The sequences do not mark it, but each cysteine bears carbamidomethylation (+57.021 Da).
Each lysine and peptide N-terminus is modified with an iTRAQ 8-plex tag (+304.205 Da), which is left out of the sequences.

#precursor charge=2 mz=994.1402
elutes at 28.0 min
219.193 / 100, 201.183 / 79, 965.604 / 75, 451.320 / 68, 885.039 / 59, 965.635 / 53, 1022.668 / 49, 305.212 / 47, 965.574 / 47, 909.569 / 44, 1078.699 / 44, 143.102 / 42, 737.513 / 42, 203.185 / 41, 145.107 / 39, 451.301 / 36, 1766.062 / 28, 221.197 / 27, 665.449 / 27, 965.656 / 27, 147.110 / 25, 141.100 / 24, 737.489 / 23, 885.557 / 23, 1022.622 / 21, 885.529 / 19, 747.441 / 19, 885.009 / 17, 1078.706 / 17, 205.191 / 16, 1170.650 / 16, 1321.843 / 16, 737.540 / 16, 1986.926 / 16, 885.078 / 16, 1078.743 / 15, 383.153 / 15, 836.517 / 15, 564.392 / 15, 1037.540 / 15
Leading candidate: KLDLPFTLK
P(correct): 99%
Modifications: only the fixed ones
Formula: C73[13C]21H159N20[15N]3O22
Mass error: +0.6 ppm
Bond coverage: 6 of 8
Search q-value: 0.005
Peak annotations:
305.212	cleaved tag
451.320	y1
564.392	y2
665.449	y3
737.513	b1
909.569	y5
965.635	b3
1022.668	y6
1078.706	b4

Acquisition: This one is from Arachis hypogaea. The sample: run type: fraction series; material: shell; extract: high-pH reversed-phase peptide fraction; itraq channels: mixed treatment conditions. The digestion used trypsin. Acquisition instrument: TripleTOF 5600.